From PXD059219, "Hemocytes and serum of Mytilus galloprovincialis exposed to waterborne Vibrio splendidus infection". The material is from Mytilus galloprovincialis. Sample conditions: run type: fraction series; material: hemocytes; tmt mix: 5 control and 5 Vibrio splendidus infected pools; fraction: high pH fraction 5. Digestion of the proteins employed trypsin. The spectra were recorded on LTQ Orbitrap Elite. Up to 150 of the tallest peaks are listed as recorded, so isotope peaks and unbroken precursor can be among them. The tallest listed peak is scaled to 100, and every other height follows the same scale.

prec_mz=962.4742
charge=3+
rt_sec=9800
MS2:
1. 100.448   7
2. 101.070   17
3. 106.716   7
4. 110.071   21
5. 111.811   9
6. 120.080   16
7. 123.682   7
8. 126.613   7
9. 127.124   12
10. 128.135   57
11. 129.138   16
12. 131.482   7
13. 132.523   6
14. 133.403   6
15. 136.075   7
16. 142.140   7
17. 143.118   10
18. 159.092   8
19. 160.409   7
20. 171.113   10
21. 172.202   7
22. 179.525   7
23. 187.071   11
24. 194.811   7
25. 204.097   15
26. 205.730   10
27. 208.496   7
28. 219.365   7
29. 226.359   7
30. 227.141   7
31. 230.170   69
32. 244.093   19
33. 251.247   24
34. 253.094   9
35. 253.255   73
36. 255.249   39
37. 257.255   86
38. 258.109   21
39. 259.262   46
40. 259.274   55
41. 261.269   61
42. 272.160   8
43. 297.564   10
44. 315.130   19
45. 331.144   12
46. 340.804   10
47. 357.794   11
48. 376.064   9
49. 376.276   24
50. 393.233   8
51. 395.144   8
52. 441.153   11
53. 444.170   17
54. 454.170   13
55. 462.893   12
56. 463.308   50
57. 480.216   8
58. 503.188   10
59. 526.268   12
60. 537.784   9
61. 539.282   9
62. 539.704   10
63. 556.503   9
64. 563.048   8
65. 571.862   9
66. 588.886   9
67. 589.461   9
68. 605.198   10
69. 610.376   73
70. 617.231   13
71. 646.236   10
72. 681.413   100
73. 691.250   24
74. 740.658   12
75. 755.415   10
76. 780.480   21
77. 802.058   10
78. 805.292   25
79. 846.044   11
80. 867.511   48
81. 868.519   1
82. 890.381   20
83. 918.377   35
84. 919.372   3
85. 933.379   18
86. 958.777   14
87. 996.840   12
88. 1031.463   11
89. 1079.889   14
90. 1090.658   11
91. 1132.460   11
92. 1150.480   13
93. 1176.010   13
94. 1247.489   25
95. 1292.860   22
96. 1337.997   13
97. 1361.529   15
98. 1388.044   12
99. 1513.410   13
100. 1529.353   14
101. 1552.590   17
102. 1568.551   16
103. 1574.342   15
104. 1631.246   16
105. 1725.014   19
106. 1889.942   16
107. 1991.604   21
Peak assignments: [(376.276, "y1"), (463.308, "y2"), (610.376, "y3"), (681.413, "y4"), (780.480, "y5"), (867.511, "y6"), (187.071, "b2"), (315.130, "b3"), (444.170, "b4"), (1132.460, "b10"), (1247.489, "b11"), (1361.529, "b12"), (272.160, "internal GIT"), (331.144, "internal IC[+57.0215]G"), (454.170, "internal SHDN"), (480.216, "internal HDNI"), (503.188, "internal YSHD"), (101.070, "imm Q"), (110.071, "imm H"), (120.080, "imm F"), (136.075, "imm Y"), (230.170, "cleaved tag"), (127.124, "tag reporter"), (128.135, "tag reporter"), (129.138, "tag reporter"), (868.519, "y6 isotope")]
Candidate: ADQEIGMYSHDNIIC[+57.0215]GITSVAFSK[+229.1629]
Probability correct: 99%
Alternative assignments: none in contention
Formula: C122[13C]4H198N31[15N]O41S2 | Share of listed intensity explained: 35% | Bonds covered: 12 of 23 | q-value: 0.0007 | From protein: Guanine nucleotide-binding protein G(I)/G(S)/G(T) subunit beta-1 (MGAL_10B085388, A0A8B6ERM7) | Position in protein: 221-244 | Protein's organism: Mytilus galloprovincialis